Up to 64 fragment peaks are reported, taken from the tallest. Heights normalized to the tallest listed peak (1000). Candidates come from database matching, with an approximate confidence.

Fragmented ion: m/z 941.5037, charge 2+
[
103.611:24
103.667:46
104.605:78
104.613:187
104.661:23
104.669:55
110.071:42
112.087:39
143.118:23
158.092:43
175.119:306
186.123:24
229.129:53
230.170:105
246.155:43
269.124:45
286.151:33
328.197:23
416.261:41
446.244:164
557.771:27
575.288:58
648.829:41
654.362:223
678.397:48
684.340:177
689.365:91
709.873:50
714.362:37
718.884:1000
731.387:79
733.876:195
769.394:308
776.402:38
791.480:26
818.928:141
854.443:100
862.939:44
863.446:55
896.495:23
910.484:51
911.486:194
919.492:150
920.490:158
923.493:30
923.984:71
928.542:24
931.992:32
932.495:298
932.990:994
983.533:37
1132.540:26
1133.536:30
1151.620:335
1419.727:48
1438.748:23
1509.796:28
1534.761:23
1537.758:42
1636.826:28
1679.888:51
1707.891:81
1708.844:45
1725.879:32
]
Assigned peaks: 175.119 y1 +R | 246.155 y2 +A | 416.261 y4 +AV | 896.495 y8 | 983.533 y9 +S | 1151.620 y11 +PA | 654.362 y12++ +R | 718.884 y13++ +E | 776.402 y14++ +D | 446.244 b2 +[+229.1629]-TD | 575.288 b3 +E | 731.387 b4 +R | 648.829 b9++ | 684.340 b10++ +A | 733.876 b11++ +V | 769.394 b12++ +A | 818.928 b13++ +V | 1707.891 b14 +A | 854.443 b14++ | 158.092 y1-NH3 | 229.129 y2-NH3 | 328.197 y3-NH3 | 1419.727 y13-NH3 | 709.873 y13-H2O++ | 1534.761 y14-NH3 | 714.362 b4-NH3 | 1132.540 b8-NH3 | 1679.888 a14 | 932.495 parent-H2O++ | 932.990 parent-NH3++ | 286.151 int(ER) | 112.087 imm. R-NH3 | 230.170 cleaved tag | 1133.536 b8-NH3 13C
Possible identities:
1) [+229.1629]-TDERPASYFAVAVAR - near certain
Mods: a TMT 6/10/11-plex tag on the N-terminus
Calculated monoisotopic mass: 1880.9948 Da
Bond coverage: 12 of 14
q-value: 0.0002

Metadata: Material from Gallus gallus was analysed. Sample details: strain: specific-pathogen-free chicken; material: bursa of Fabricius; fraction: 5. The peptides result from digestion with trypsin. Instrument: Q Exactive Plus, HCD.